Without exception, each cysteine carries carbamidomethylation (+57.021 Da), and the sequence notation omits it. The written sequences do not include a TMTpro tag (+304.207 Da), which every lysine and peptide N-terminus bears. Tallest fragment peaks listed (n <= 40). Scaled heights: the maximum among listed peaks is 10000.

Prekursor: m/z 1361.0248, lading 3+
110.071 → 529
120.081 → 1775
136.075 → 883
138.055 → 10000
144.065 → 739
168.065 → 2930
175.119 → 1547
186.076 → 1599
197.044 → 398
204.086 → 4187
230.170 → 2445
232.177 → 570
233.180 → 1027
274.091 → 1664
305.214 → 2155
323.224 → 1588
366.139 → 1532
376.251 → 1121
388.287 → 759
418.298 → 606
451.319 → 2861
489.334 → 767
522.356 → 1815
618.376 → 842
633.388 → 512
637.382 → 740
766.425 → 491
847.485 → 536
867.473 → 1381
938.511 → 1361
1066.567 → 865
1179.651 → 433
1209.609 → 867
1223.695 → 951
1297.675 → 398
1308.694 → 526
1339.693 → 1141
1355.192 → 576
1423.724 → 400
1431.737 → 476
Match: ALETQM[Oxidation]EEMKTQLEELEDELQATEDAK (0.70) / ALETQMEEM[Oxidation]KTQLEELEDELQATEDAK (0.30)
The peaks do not settle the modification site.
Protein's organism: Homo sapiens
Annotated peaks for the first candidate: intact tag = 305.214, b1 = 376.251, y1 = 451.319, b2 = 489.334, y2 = 522.356, b3 = 618.376, y3 = 637.382, y4 = 766.425, b5 = 847.485, y5 = 867.473, y6 = 938.511, y7 = 1066.567, y8 = 1179.651, y9 = 1308.694, p-CH4SO 3+ = 1339.693, y10 = 1423.724

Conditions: Sample organism: Homo sapiens. enzyme=trypsin. Instrument: Orbitrap Exploris 480, HCD.